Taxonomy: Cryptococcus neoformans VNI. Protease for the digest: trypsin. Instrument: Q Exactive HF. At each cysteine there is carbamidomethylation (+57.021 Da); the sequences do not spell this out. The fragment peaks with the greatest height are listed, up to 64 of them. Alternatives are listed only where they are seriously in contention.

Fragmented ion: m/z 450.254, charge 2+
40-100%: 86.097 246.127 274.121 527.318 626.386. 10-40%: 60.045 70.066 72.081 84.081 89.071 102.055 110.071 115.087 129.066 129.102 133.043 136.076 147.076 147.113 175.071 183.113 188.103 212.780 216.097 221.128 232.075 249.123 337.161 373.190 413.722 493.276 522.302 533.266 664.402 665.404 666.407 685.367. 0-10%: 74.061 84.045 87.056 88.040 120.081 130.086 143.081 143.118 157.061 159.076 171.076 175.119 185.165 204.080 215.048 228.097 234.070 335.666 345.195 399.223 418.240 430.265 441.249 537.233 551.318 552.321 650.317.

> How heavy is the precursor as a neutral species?
Mass (neutral) 898.493 Da, computed as (m/z − 1.00728) × 2.

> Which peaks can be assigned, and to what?
60.045 [imm(S)], 70.066 [imm(P)], 72.081 [imm(V)], 84.081 [imm(K-NH3)], 86.097 [imm(L/I)], 129.102 [y1-H2O], 130.086 [y1-NH3], 133.043 [a1], 147.113 [y1], 246.127 [a2], 274.121 [b2], 345.195 [a3], 373.190 [b3], 430.265 [y4], 441.249 [p-H2O 2+], 527.318 [y5], 626.386 [y6]

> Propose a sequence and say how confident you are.
CLVPPSVK
Match confidence: 99%

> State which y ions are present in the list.
y1, y4, y5 and y6.

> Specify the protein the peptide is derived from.
FAS1 domain-containing protein (CNAG_02685, J9VHV3), residues 242 to 249.

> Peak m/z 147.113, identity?
The annotation at m/z 147.113 is y1, which stands for the last residue (K), charge 1+.